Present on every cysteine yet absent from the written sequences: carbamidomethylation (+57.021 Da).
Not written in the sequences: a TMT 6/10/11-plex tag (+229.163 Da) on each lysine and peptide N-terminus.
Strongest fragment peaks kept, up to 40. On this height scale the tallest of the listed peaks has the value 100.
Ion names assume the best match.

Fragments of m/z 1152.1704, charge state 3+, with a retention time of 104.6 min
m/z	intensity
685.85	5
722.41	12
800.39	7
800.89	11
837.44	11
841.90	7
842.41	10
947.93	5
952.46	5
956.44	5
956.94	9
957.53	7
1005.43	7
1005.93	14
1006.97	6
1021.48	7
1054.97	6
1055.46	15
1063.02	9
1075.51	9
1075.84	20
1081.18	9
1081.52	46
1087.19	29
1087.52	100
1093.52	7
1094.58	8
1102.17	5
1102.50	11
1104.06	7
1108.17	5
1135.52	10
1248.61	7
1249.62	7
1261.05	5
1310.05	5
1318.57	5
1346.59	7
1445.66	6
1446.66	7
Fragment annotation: y4 722.41, y5 837.44, y6 952.46, y9 1346.59, y10 1445.66, b7 957.53, b8 1094.58, b10^2 685.85, b12^2 800.39, b15^2 1005.43, b16^2 1054.97, y7-H3PO4 1021.48, y8-H3PO4 1135.52, y9-H3PO4 1248.61, b13-H3PO4^2 841.90, b15-H3PO4^2 956.44, b17-H2O^2 1102.50, b12^2 13C 800.89, b13-H3PO4^2 13C 842.41, b15-H3PO4^2 13C 956.94, b15^2 13C 1005.93, b16^2 13C 1055.46, y9-H3PO4 13C 1249.62, y10 13C 1446.66
Peptide: GISLNNEHFENDT(ph)NDVLNS(ph)DDMNTK - firm, 99%
Modifications: phosphorylation on T13 and phosphorylation on S19 | Intensity explained: 43% | Cleavages seen: 9 of 24 | Taxon: Plasmodium falciparum | Precursor neutral mass: 3453.489 Da | Stretches of unproven order: G1-E7, F9-E10, N11-D12, T13-D15, L17-S19, M22-K25

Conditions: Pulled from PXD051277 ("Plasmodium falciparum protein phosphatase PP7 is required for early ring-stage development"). This one is from Plasmodium falciparum 3D7. Sample conditions: strain: 3D7 DiCre PP7-HA:loxP; material: schizonts (saponin-lysed parasite pellet); medium: RPMI 1640 with Albumax II in human erythrocytes; extract: SMOAC phosphopeptide enrichment, basic reversed-phase fractionation; tmt channels: vehicle (DMSO) vs rapamycin-induced PP7 disruption, 5 each; fraction: fraction 4. Cleaved with trypsin. The instrument in this experiment was Orbitrap Eclipse; ions were fragmented by CID.